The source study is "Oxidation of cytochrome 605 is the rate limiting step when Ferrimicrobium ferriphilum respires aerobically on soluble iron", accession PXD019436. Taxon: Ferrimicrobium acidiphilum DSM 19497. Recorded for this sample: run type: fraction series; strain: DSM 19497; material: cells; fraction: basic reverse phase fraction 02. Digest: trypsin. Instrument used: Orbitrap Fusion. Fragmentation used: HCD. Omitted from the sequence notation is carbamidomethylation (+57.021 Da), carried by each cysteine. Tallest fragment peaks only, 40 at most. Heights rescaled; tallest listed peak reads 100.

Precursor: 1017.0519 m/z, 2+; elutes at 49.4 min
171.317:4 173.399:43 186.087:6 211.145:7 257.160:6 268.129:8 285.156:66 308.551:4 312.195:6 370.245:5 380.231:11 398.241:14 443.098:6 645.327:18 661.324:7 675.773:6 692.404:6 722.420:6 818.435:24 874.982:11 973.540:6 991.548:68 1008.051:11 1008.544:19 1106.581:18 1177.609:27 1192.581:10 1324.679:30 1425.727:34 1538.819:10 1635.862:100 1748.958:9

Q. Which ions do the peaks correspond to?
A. y6 722.420 | y9 +PAT 991.548 | y10 +D 1106.581 | y11 +A 1177.609 | y12 +F 1324.679 | y13 +T 1425.727 | y14 +L 1538.819 | y15 +P 1635.862 | y15++ 818.435 | y16 +L 1748.958 | y16++ 874.982 | b2 +QG 186.087 | b3 +V 285.156 | b4 +L 398.241 | y9-H2O 973.540 | b3-NH3 268.129 | b4-H2O 380.231 | b7-NH3 692.404 | a3 257.160 | a4 370.245 | p-H2O++ 1008.051 | p-NH3++ 1008.544 | internal-LP 211.145 | internal-PLT 312.195 | internal-PLTFAD 645.327 | internal-PATYDL 661.324

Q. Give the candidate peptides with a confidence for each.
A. QGVLPLTFADPATYDLIAK
Estimated confidence: secure, 99%

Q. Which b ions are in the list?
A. b2, b3 and b4.